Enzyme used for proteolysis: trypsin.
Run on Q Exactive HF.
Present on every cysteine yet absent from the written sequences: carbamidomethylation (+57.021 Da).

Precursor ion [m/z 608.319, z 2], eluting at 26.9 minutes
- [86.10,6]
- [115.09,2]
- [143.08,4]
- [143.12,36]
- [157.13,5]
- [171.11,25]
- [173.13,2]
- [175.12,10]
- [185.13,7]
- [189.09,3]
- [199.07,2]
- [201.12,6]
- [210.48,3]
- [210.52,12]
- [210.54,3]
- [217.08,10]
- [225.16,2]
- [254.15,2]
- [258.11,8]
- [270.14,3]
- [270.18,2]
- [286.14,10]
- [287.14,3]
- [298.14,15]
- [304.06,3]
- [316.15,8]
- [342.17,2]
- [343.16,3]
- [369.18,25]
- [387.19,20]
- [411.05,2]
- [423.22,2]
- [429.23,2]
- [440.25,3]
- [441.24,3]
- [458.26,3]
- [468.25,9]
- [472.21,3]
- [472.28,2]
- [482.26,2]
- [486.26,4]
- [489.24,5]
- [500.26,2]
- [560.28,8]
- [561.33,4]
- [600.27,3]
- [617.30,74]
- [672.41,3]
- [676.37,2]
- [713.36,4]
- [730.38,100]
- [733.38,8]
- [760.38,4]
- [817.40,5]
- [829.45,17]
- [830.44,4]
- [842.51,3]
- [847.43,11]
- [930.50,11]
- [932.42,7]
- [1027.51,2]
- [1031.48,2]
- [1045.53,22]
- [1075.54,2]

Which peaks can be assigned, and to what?
y1 +R: 175.12
y4 +NAE: 489.24
y5 +A: 560.28
y6 +G: 617.30
y7 +L: 730.38
y8 +V: 829.45
y9 +T: 930.50
y10 +D: 1045.53
b2 +AV: 171.11
b3 +D: 286.14
b4 +T: 387.19
b5 +V: 486.26
y2-NH3: 287.14
y4-NH3: 472.21
y6-NH3: 600.27
y7-NH3: 713.36
y10-H2O: 1027.51
b4-H2O: 369.18
b5-H2O: 468.25
a2: 143.12
a5: 458.26
internal-TV-CO: 173.13
internal-DT-CO: 189.09
internal-DT-H2O: 199.07
internal-TV: 201.12
internal-DT: 217.08
internal-VLG: 270.18
internal-VDT-H2O: 298.14
internal-VDT: 316.15
internal-DTVL: 429.23
imm(L/I): 86.10

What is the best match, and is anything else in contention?
AVDTVLGANAER, probability 0.99

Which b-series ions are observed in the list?
b2, b3, b4 and b5.

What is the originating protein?
Thioredoxin (TGME49_293870, A0A125YIY3), residues 86 to 97.

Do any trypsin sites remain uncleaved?
Zero missed sites.

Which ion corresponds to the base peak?
It is y7 at m/z 730.38: the last 7 residues (LGANAER), charge 1+.